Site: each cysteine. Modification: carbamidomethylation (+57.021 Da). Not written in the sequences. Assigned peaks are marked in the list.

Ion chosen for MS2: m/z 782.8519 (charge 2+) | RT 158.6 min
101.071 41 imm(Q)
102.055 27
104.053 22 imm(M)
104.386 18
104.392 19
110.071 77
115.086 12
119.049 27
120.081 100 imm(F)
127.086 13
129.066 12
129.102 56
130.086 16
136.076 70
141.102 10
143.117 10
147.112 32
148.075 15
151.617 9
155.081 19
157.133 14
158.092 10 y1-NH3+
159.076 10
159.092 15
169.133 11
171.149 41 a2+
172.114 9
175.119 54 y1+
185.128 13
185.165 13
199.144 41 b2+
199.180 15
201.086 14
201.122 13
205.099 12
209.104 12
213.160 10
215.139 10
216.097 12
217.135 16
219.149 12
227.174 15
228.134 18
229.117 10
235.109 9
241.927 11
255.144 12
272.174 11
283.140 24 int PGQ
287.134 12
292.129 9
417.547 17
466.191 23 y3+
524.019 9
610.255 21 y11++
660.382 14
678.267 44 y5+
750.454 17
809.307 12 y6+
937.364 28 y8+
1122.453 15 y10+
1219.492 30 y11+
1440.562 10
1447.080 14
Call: VVFPGQGAMPDCMR
Estimated confidence: 90%
Other possibilities: none close
PTMs: only the fixed ones
Formula: C66H105N19O19S3
Precursor error: -6.6 ppm
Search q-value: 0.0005
Organism: Bordetella bronchiseptica
Neutral mass: 1563.689 Da

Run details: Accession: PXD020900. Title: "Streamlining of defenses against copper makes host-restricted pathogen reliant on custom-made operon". The material is from Bordetella bronchiseptica. Recorded for this sample: material: cells; medium: Stainer-Scholte medium. The protein sample was treated with trypsin for digestion. The measurements were made on Q Exactive.